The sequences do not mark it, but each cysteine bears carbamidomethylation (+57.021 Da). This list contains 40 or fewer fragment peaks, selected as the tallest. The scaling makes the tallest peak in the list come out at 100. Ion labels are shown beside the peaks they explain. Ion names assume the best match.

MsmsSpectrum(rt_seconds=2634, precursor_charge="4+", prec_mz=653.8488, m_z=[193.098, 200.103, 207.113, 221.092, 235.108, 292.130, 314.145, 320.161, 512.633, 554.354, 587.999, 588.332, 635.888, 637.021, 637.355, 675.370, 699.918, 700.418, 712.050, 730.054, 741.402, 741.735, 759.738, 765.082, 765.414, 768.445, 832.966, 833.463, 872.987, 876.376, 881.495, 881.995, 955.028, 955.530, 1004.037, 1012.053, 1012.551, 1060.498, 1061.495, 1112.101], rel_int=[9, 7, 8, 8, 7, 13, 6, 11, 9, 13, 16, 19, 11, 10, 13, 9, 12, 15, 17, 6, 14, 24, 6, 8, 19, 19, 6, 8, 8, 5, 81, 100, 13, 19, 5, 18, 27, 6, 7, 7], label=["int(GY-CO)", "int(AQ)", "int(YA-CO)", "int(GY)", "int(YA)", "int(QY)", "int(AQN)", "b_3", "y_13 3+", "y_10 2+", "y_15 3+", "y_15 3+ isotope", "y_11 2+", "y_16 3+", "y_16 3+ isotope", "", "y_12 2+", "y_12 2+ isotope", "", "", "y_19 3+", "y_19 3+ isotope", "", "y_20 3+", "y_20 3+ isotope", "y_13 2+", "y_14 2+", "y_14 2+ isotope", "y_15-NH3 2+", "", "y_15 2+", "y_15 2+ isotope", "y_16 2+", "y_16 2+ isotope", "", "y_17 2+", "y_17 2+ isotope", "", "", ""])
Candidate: VGYAAQNFPEHQYPSIVGRPILR [highly likely, 90%]
Elemental formula: C120H182N34O32 | Monoisotopic mass: 2611.3659 Da | Backbone bonds with an ion: 10 of 22 | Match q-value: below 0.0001 | From protein: Chromosome 2, complete genome (FG04485.1, I1RKR9) | Protein's organism: Gibberella zeae | Measured neutral mass: 2611.366 Da | Residues the ladder does not order: V1-Y3, A5-Q6, P14-R23

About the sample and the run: Organism(s): Fusarium graminearum. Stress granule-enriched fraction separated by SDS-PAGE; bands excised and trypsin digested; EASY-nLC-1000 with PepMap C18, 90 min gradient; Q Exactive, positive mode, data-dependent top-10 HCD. The sample: extract: stress granule-enriched fraction. Proteins were subjected to digestion with trypsin. The instrument was Q Exactive.